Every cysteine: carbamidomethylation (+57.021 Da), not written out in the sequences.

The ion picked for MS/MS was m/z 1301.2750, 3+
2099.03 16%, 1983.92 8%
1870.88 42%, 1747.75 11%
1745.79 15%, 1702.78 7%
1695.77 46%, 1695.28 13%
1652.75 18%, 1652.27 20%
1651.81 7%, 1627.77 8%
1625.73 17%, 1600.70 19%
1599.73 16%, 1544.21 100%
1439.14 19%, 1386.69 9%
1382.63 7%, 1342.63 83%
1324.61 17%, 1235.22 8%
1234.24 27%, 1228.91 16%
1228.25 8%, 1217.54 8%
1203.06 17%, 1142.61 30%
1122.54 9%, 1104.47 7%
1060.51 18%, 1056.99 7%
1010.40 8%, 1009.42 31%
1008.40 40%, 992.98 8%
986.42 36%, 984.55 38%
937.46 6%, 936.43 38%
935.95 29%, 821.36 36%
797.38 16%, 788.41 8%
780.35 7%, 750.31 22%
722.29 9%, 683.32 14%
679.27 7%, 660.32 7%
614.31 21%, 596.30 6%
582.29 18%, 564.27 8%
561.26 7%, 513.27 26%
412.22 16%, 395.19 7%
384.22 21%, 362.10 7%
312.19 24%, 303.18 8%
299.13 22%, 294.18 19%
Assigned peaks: 303.18: y2 +QR; 561.26: y4 +EE; 660.32: y5 +V; 788.41: y6 +K; 984.55: y8 +PV; 1142.61: y10 +SA; 1386.69: y12 +ED; 1870.88: y16; 935.95: y16 2+; 1983.92: y17 +L; 1056.99: y18 2+ +E; 1203.06: y20 2+ +YE; 1439.14: y24 2+; 1544.21: y26 2+ +PI; 1695.28: y29 2+ +SSQ; 1745.79: y30 2+ +T; 1234.24: y32 3+ +PL; 299.13: b3 +SNP; 412.22: b4 +L; 513.27: b5 +T; 1627.77: y14-NH3; 1599.73: y27-NH3 2+; 395.19: b4-NH3; 582.29: b6-H2O; 797.38: b8-H2O; 1122.54: b11-H2O; 384.22: a4; 294.18: internal PLT-H2O; 312.19: internal PLT; 614.31: internal PLTSSQ; 683.32: internal PIDDEI
Rank 1: SNPLTSSQPIDDEIYEELPEEEEDSAPVKVEEQR, probable, 90%
Elemental formula: C165H257N41O68; Calculated mass: 3900.7913 Da; Mass error: +3.1 ppm; Intensity explained: 51%; Cleavages seen: 17 of 33; Species: Homo sapiens; Order not fixed by the main ion series: S1-N2, S6-Q8, P9-I10, D11-I14, Y15-E16, P19-E22, E23-D24, S25-A26, P27-V28, Q33-R34

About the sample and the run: The sample comes from Homo sapiens. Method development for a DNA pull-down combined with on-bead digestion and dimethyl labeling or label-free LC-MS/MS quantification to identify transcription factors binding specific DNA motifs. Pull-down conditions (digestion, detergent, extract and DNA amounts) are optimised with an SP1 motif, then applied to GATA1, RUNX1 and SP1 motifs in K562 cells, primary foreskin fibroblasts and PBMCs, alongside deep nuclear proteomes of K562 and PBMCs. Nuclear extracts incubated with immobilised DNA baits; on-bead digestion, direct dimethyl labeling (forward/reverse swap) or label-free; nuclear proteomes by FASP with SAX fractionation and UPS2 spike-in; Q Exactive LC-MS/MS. Experimental condition: material: peripheral blood mononuclear cell nuclear extract; treatment: none (nuclear proteome); extract: nuclear extract, FASP digest; method: label-free, UPS2 spike-in. Precursors were fragmented using HCD.